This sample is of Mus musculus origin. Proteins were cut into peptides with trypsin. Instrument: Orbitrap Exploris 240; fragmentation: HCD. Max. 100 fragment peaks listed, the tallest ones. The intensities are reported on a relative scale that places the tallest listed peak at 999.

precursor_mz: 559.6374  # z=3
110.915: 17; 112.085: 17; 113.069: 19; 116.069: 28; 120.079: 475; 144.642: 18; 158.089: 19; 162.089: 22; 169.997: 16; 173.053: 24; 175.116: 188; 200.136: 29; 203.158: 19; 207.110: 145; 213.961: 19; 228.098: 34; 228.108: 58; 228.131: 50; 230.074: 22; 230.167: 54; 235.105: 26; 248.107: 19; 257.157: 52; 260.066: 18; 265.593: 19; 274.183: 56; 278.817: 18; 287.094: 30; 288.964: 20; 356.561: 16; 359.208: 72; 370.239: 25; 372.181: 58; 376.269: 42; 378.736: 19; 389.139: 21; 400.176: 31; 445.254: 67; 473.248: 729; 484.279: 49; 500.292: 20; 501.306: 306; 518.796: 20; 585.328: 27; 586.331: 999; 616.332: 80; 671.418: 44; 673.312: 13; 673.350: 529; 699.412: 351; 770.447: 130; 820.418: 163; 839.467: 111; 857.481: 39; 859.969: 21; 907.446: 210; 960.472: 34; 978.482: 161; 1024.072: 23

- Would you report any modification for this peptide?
  Yes, it has a TMT 6/10/11-plex tag on the N-terminus.

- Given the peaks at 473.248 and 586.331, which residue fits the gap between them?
  Between the peaks lies a gap of 113.083, matching leucine or isoleucine (L/I), for which the residue mass is 113.084.

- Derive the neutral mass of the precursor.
  Result 1675.890 Da; calc: (m/z − 1.00728) × 3.

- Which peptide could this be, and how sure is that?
  1) [+229.1629]-ENLLASFGDNIVR: 99%

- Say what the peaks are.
  175.116: y1, 274.183: y2, 501.306: y4, 616.332: y5, 673.350: y6, 820.418: y7, 907.446: y8, 978.482: y9, 359.208: b1, 473.248: b2, 586.331: b3, 699.412: b4, 770.447: b5, 857.481: b6, 158.089: y1-NH3, 257.157: y2-NH3, 370.239: y3-NH3, 484.279: y4-NH3, 960.472: y9-H2O, 839.467: b6-H2O, 445.254: a2, 671.418: a4, 173.053: internal-GD, 200.136: internal-NL-CO, 207.110: internal-SF-CO, 228.131: internal-NL, 230.074: internal-DN, 235.105: internal-SF, 287.094: internal-GDN, 400.176: internal-GDNI, 112.085: imm(R-NH3), 120.079: imm(F), 230.167: cleaved tag

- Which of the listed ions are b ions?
  b1, b2, b3, b4, b5 and b6.

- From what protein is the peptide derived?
  JmjC domain-containing protein 8 (Jmjd8, Q3TA59), residues 89 to 101.

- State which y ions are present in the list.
  y1, y2, y4, y5, y6, y7, y8 and y9.